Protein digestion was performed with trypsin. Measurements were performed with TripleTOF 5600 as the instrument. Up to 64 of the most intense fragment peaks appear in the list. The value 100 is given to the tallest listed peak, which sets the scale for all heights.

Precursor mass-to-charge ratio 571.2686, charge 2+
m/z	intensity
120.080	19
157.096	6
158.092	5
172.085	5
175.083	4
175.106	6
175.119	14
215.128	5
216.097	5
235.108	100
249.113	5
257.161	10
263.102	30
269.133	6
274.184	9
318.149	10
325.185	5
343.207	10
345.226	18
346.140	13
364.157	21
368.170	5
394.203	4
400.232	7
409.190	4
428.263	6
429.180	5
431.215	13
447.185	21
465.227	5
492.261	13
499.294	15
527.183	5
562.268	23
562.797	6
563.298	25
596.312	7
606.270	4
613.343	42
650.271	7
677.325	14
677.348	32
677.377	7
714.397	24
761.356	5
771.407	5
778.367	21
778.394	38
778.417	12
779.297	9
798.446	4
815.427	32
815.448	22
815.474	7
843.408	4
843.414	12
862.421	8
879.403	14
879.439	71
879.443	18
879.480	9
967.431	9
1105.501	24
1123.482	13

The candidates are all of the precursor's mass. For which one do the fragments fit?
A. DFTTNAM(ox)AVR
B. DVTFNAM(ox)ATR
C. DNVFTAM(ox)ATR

A, sequence DFTTNAM(ox)AVR. Matches among the b and y ions: 12 for A, 2 for B and 2 for C.

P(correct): 99%
Marked peaks: y1 at 175.12, y2 at 274.18, y3 at 345.23, y4 at 492.26, y5 at 563.30, y6 at 677.35, y7 at 778.39, y8 at 879.44, b2 at 263.10, b3 at 364.16, b6 at 650.27, b9 at 967.43, y1-NH3 at 158.09, y2-NH3 at 257.16, y4-CH4SO at 428.26, y6-CH4SO at 613.34, y7-NH3 at 761.36, y8-NH3 at 862.42, y8-H2O++ at 431.22, b3-H2O at 346.14, b4-H2O at 447.19, b7-H2O at 779.30, a2 at 235.11, prec-H2O++ at 562.27, internal TN at 216.10, internal M(ox)AV at 318.15, F immonium at 120.08